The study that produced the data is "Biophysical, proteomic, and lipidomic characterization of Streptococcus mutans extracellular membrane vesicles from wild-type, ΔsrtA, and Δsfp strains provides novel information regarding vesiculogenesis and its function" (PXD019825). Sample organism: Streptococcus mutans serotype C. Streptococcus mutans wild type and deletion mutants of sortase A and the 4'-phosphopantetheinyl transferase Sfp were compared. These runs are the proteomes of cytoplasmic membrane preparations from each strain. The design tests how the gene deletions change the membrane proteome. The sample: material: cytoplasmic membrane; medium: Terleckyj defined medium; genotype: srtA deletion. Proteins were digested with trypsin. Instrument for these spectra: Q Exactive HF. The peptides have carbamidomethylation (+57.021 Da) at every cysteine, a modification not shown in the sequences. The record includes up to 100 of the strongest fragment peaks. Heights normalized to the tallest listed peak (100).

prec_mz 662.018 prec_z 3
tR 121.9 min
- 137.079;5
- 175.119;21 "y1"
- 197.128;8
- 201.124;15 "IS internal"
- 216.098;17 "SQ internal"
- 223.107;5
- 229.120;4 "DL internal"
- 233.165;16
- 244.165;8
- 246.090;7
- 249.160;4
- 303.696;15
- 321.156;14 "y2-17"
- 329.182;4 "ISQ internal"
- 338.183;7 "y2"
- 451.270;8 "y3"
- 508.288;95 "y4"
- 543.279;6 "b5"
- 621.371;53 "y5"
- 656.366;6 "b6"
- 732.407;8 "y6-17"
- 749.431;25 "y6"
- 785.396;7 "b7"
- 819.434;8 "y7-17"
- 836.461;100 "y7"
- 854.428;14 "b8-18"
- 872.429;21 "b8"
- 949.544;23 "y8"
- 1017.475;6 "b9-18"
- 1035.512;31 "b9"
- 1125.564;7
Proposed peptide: ADLKDLESYISQIGLYR
Conf.: firm
Modifications: none | Intensity explained: 87% | Backbone bonds with an ion: 12 of 16 | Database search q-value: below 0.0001 | Protein: Endonuclease III (nth, A0AAX1K389) | Species: Streptococcus mutans | Measured neutral mass: 1983.032 Da